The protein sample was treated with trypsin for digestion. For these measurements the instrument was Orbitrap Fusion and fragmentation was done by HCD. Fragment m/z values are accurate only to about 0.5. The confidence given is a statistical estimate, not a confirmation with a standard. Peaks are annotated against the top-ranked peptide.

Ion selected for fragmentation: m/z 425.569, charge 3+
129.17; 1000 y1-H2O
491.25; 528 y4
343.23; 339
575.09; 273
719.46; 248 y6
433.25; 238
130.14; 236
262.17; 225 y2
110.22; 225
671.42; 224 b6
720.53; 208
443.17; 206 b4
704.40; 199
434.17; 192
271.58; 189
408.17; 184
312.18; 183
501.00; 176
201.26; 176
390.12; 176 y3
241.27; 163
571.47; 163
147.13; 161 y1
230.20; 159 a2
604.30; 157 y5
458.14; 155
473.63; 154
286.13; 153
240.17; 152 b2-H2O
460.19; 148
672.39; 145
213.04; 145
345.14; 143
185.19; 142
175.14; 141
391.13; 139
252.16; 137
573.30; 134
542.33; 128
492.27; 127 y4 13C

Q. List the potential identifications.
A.
#1 KEQGIDLTKDK - very strong

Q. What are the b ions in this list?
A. b4 and b6.